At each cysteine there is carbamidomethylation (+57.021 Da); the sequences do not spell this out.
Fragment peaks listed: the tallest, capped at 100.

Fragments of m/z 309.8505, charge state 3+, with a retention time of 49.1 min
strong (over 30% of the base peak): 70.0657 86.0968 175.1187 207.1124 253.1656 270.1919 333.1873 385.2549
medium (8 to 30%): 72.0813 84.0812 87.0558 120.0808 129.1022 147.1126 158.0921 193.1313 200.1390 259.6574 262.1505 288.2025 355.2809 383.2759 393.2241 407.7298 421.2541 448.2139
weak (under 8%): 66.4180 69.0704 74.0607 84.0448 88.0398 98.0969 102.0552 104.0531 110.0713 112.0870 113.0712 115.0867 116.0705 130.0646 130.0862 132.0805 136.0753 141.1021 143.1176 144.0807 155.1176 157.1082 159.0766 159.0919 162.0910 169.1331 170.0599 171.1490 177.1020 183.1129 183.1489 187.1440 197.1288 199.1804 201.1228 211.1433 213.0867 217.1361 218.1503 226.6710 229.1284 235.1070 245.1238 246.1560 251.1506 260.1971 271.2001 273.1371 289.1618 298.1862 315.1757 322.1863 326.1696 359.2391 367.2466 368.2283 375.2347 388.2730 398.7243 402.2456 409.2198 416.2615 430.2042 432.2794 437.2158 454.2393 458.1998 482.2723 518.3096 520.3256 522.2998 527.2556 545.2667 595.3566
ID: LRLPDASR
Confidence in the match: 0.99
Mods: none | Molecular formula: C39H70N14O12 | Precursor mass error: -0.1 ppm | Bonds covered: 7 of 7 | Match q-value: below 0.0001 | Source protein: Microtubule-associated protein 1A (Map1a, Q9QYR6) | Residues: 143-150 | Species: Mus musculus | Observed mass: 926.530 Da
Ions assigned: {"y1+": 175.12, "y2+": 262.15, "y3+": 333.19, "y4+": 448.21, "y5+": 545.27, "y5++": 273.14, "y7++": 407.73, "b2+": 270.19, "b3+": 383.28, "b5+": 595.36, "y1-H2O+": 157.11, "y1-NH3+": 158.09, "y2-NH3+": 245.12, "y3-H2O+": 315.18, "y4-H2O+": 430.20, "y5-H2O+": 527.26, "y7-H2O++": 398.72, "b2-NH3+": 253.17, "a3+": 355.28, "internal-AS": 159.08, "internal-LP-CO": 183.15, "internal-LP": 211.14, "internal-PD": 213.09, "internal-LPD": 326.17, "internal-RLP": 367.25, "internal-RLPD": 482.27, "immonium P": 70.07, "immonium L/I": 86.10, "immonium D": 88.04, "immonium R-NH3": 112.09}

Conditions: The analysed material came from Mus musculus. Recorded for this sample: genotype: wild type. Proteins were cut into peptides with trypsin. Acquired on Q Exactive Plus with HCD.